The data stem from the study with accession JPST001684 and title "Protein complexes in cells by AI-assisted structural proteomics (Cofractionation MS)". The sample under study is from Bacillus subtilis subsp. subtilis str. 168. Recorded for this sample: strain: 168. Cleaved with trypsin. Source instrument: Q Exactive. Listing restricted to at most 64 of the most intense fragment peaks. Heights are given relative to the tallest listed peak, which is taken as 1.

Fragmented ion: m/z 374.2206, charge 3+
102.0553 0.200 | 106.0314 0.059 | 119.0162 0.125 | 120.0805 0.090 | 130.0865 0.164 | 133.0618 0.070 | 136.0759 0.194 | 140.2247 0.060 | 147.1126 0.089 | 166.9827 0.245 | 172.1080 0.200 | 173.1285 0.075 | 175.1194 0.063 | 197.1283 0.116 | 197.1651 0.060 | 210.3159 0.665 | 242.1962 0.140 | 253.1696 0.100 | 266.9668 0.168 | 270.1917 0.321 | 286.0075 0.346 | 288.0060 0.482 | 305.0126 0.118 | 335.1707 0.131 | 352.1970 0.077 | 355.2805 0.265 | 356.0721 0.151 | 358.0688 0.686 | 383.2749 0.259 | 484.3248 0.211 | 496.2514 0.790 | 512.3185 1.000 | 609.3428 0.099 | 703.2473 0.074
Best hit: RLIEIGSYR[Methyl] (confidence 85%)
Monoisotopic mass: 1119.6400 Da | From protein: Small ribosomal subunit protein uS13 (rpsM, P20282) | Residues: 79-87 | Order not fixed by the main ion series: R1-L2, G6-S7, Y8-R9
What each peak is: 352.1970 [y2] | 496.2514 [y4] | 270.1917 [b2] | 383.2749 [b3] | 512.3185 [b4] | 172.1080 [y1-NH3] | 335.1707 [y2-NH3] | 242.1962 [a2] | 355.2805 [a3] | 484.3248 [a4] | 102.0553 [immonium E] | 136.0759 [immonium Y]